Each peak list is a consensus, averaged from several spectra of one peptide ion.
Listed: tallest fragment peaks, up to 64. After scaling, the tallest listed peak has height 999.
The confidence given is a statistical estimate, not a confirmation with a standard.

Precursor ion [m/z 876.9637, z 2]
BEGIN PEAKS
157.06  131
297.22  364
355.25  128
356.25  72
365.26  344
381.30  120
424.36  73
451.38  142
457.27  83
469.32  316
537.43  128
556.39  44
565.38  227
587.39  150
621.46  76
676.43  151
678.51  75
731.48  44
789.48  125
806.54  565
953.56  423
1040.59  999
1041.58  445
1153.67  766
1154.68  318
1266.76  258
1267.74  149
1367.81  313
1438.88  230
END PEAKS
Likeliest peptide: NSLATLLSFGEAIAMSK (prob. 0.99)
Elemental formula: C77H129N19O25S
Explained intensity: 78%
Cleavages seen: 8 of 16
Order not shown by the fragments: N1-L3, G10-A14, M15-K17
Fragment assignments: 297.22 = b3-18; 365.26 = y3; 469.32 = b5-18; 731.48 = y7-18; 789.48 = y8-17; 806.54 = y8; 953.56 = y9; 1040.59 = y10; 1041.58 = y10+i; 1153.67 = y11; 1154.68 = y11+i; 1266.76 = y12; 1267.74 = y12+i; 1367.81 = y13; 1438.88 = y14

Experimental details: The sample is from Zea mays. Spectra were acquired by HCD fragmentation. The fragment scans are low resolution (about ±0.5 m/z).